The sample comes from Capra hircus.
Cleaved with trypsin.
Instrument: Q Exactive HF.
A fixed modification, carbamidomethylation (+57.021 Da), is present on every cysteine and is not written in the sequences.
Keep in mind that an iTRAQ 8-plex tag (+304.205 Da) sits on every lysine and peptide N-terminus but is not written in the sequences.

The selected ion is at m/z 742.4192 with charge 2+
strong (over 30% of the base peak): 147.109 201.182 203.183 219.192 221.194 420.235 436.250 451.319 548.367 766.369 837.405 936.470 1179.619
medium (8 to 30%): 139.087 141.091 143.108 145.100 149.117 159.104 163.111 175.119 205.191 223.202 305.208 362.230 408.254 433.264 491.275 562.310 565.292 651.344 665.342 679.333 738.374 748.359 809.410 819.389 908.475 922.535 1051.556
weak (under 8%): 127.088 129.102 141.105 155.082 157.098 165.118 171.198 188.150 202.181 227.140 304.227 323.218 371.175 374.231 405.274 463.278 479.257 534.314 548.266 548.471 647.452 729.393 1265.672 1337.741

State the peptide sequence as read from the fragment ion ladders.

Charge 2+ and m/z 742.4192 put the neutral mass of the precursor at 1482.824 Da.

b ladder, read from the N-terminal end, beginning with a proton (1.007):
b1 436.250: +435.243 = M with the terminal +304.21
b2 565.292: +129.042 = E
b3 679.333: +114.041 = N
b4 766.369: +87.036 = S
b5 837.405: +71.036 = A
b6 936.470: +99.065 = V
From the final b ion to the full peptide (MH+, water subtracted): 529.35 = possibly K(+304.21) + P

Combined: MENSAV[529.35]. These steps give only the mass of each gap.

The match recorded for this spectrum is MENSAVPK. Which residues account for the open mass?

PK[iTRAQ8plex] weighs 529.353, for the gap of 529.35.
Its calculated mass is 1482.833 Da, and the precursor gives 1482.824.

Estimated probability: 0.99
Ion assignments:
| m/z | ion |
|---|---|
| 305.208 | whole tag |
| 408.254 | a1 |
| 436.250 | b1 |
| 451.319 | y1 |
| 548.367 | y2 |
| 565.292 | b2 |
| 651.344 | a3 |
| 679.333 | b3 |
| 738.374 | a4 |
| 748.359 | b4-H2O |
| 766.369 | b4 |
| 809.410 | a5 |
| 819.389 | b5-H2O |
| 837.405 | b5 |
| 908.475 | a6 |
| 936.470 | b6 |